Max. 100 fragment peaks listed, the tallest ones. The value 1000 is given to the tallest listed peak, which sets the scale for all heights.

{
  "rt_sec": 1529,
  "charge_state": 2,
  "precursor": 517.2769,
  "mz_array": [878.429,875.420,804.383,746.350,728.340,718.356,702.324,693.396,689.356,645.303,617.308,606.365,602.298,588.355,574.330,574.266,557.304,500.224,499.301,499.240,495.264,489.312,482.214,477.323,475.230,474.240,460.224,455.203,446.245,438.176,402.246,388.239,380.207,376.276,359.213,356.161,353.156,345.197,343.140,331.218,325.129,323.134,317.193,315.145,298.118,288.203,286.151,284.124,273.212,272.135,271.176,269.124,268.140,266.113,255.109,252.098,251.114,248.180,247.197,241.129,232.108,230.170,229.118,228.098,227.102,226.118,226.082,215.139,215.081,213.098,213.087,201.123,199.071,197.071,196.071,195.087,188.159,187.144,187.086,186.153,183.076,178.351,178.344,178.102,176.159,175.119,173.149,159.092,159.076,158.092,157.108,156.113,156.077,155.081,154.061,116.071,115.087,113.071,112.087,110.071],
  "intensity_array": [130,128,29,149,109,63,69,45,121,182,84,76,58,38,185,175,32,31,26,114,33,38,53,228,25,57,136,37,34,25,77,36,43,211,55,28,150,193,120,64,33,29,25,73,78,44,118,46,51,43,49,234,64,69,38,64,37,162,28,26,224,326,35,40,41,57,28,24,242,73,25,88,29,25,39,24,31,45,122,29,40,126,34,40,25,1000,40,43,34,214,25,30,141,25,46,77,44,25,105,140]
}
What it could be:
- [+229.1629]-DDNATIR (confidence 98%)
Formula: C39[13C]4H73N12[15N]O16
Mass error: -1.0 ppm
Explained intensity: 37%
Backbone bonds with an ion: 6 of 6
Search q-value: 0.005
Observed mass: 1032.539 Da
Peak assignments: 175.119 y(1), 230.170 whole tag, 158.092 y(1)-17, 345.197 b(1), 574.330 y(5), 645.303 b(4), 574.266 b(3), 746.350 b(5), 460.224 b(2), 689.356 y(6), 728.340 b(5)-18, 112.087 immonium R-17, 617.308 a(4), 718.356 a(5), 271.176 y(2)-17, 288.203 y(2), 557.304 y(5)-17, 157.108 y(1)-18

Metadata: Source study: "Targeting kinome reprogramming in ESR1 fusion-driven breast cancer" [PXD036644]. Organisms in this study: Homo sapiens and Mus musculus. The sample: material: patient-derived xenograft tumor; clinical group: ER-positive breast cancer; fraction: 04. Enzymatic digestion was performed using trypsin. The instrument in this experiment was LTQ Orbitrap; ions were fragmented by HCD.